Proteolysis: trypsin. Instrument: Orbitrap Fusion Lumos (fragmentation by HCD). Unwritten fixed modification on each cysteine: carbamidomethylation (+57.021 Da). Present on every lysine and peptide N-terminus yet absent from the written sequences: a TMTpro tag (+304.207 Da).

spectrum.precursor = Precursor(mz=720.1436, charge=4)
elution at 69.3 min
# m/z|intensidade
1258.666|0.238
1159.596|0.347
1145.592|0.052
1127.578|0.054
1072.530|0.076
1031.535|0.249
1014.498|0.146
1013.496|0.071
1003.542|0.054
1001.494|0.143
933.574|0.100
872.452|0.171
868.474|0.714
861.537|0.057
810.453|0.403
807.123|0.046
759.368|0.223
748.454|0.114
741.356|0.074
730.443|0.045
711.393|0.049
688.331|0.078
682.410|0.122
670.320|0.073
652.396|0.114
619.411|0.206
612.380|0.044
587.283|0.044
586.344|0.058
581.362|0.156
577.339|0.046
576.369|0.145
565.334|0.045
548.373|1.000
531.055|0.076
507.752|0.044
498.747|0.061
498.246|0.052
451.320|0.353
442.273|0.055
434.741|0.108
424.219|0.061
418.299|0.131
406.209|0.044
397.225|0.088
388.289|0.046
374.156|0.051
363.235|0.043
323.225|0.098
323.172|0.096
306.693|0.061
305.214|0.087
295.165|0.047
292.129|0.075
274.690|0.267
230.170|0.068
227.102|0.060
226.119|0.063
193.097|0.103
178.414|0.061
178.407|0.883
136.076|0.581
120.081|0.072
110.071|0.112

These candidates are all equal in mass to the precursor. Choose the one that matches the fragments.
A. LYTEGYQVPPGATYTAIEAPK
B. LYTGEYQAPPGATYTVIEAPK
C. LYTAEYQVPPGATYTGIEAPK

A

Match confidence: near certain, 99%
Peak assignments: 136.076 -> imm. Y; 226.119 -> internal PGA; 274.690 -> y2++; 292.129 -> internal YQ; 305.214 -> cleaved tag; 323.172 -> internal PPGA; 418.299 -> b1; 424.219 -> internal PPGAT; 451.320 -> y1; 548.373 -> y2; 581.362 -> b2; 587.283 -> internal PPGATY; 619.411 -> y3; 682.410 -> b3; 730.443 -> y4-H2O; 748.454 -> y4; 810.453 -> y13++; 861.537 -> y5; 868.474 -> b5; 1003.542 -> a6; 1031.535 -> b6; 1159.596 -> b7; 1258.666 -> b8